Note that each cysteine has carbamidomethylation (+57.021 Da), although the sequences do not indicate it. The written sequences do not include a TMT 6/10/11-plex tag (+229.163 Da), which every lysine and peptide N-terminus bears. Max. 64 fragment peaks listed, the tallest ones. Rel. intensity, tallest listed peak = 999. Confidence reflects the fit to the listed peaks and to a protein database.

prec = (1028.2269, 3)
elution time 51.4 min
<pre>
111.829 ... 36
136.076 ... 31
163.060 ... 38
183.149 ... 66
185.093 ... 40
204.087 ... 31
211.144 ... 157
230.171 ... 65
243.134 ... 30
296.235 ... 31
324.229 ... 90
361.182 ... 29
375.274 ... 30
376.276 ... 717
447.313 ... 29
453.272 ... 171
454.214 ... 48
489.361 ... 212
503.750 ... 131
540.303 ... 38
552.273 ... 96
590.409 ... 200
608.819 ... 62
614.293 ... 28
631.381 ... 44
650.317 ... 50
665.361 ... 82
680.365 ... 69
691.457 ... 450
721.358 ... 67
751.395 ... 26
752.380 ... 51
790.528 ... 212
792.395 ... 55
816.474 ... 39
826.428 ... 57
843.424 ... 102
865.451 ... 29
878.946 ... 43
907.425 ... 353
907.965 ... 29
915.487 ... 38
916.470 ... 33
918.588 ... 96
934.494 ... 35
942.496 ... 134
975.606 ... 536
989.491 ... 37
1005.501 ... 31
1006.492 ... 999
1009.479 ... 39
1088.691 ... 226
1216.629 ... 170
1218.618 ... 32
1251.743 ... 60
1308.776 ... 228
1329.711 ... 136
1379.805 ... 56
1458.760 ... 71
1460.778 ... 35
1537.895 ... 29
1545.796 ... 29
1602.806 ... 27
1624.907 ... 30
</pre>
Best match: M[+15.9949]CLAADVPLIESGTAGYLGQVTTIK [near certain, 99%]
Mods: oxidation on M1
Elemental formula: C130[13C]8H230N30[15N]2O42S2
Theoretical neutral mass: 3081.6496 Da
Precursor error: +3.0 ppm
Bond coverage: 21 of 24
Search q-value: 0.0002
Protein: SUMO-activating enzyme subunit 2 (Uba2, B1WC32)
Protein positions: 128-152
Protein's organism: Rattus norvegicus
Assigned peaks: 1006.492: b7, 376.276: y1, 975.606: y7, 691.457: y4, 907.425: b6, 1308.776: y10, 1088.691: y8, 790.528: y5, 489.361: y2, 590.409: y3, 453.272: PLIE internal, 1216.629: b9, 211.144: PL internal, 1329.711: b10, 942.496: b7-CH4SO, 843.424: b6-CH4SO, 918.588: y6, 324.229: PLI internal, 1458.760: b11, 721.358: b4, 183.149: PL-CO internal, 230.171: tag ion, 1251.743: y9, 1379.805: y11, 792.395: b5, 650.317: b3, 540.303: PLIES internal, 136.076: Imm-Y, 243.134: IE internal, 1624.907: y14, 1545.796: b12, 1537.895: y13, 1602.806: b13

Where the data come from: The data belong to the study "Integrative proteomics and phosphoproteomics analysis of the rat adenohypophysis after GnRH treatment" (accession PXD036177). Sampled organism(s): Rattus norvegicus. Conditions of this sample: material: adenohypophysis; multiplexed conditions: negative control and GnRH (gonadorelin) treated. Digestion was done with trypsin. The mass spectrometer used was Q Exactive HF, with HCD as the fragmentation method.